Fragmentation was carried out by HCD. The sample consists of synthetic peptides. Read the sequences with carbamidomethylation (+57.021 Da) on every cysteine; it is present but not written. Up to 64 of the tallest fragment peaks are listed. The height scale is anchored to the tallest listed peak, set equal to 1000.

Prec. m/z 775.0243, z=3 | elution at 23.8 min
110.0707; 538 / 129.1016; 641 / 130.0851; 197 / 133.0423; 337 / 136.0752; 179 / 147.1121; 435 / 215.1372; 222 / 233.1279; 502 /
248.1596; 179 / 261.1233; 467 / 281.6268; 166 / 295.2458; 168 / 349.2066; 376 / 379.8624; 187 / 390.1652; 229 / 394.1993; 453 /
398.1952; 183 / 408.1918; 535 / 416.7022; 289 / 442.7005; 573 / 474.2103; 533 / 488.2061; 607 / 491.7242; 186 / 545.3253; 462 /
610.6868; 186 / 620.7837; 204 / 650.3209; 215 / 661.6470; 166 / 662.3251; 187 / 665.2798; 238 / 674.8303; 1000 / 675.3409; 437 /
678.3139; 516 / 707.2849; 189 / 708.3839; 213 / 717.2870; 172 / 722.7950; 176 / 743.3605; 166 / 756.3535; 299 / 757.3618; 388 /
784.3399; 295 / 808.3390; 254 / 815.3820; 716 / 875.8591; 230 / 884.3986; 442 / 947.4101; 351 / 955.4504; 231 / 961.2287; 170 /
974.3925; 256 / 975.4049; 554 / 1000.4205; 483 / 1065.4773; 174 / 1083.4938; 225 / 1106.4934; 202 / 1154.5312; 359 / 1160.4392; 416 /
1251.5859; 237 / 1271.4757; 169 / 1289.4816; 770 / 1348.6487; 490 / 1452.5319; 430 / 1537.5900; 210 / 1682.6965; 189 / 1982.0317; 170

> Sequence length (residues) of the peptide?
It has 20 residues.

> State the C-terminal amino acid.
That is lysine (K).

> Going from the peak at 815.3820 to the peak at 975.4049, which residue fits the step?
The spacing comes out at 160.0229. That corresponds to cysteine (C) with carbamidomethylation, residue mass 160.0306.

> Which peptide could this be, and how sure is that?
1) GRTESFHCPPAQSCYPVTTK (0.99)

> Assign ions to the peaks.
y1 = 147.1121, y2 = 248.1596, y3 = 349.2066, y5 = 545.3253, y6 = 708.3839, y8 = 955.4504, y9 = 1083.4938, y10 = 1154.5312, y11 = 1251.5859, y12 = 1348.6487, y12^2+ = 674.8303, b6 = 678.3139, b7 = 815.3820, b7^2+ = 408.1918, b8 = 975.4049, b8^2+ = 488.2061, b11^2+ = 620.7837, b14^2+ = 808.3390, y1-H2O = 129.1016, y1-NH3 = 130.0851, a6 = 650.3209, a8 = 947.4101, Imm-H = 110.0707, Imm-C(cam) = 133.0423, Imm-Y = 136.0752